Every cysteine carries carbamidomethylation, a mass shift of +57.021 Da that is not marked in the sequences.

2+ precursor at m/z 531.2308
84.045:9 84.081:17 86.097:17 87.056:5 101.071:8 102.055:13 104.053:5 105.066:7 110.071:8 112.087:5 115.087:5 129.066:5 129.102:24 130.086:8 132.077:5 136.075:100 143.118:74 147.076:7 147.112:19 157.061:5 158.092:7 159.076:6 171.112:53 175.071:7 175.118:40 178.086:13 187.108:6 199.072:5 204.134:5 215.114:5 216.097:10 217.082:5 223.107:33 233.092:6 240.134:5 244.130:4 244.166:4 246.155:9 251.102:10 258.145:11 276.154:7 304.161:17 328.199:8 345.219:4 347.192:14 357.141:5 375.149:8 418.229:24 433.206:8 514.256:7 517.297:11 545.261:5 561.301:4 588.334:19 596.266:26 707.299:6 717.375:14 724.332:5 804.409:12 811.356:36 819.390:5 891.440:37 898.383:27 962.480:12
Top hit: YSSQYEER 99%
Chemical formula: C45H64N12O18; Error: +0.8 ppm; Source protein: Protein CASP (Cux1, P70403); Residues: 571-578; Species: Mus musculus; Residues the ladder does not order: S3-Q4
Assignments: y1 (175.118) | y2 (304.161) | y3 (433.206) | y4 (596.266) | y6 (811.356) | y7 (898.383) | b2 (251.102) | y1-17 (158.092) | y5-17 (707.299) | b2-18 (233.092) | a2 (223.107) | imm. E-18 (84.045) | imm. Q (101.071) | imm. E (102.055) | imm. R-17 (112.087) | imm. Y (136.075)

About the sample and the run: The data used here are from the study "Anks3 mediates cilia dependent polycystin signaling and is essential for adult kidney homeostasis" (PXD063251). Taxon: Mus musculus. The study asks how Anks3 mediates cilia-dependent polycystin signaling in the kidney. Anks3 was immunoprecipitated from primary kidney cell cultures of an inducible Pkd1 conditional mouse line, with (Pkd1 knockout) or without (wild type) in vitro doxycycline induction, three mice each. The Anks3 interactors and phosphorylation changes were compared by label-free proteomics. Conditions of this sample: strain: Pkd1 flox/flox; Pax8rtTA; TetOCre; material: primary kidney cell culture; extract: anti-Anks3 immunoprecipitate, 75 kDa gel band. Proteolysis was carried out with trypsin. Run on Q Exactive Plus.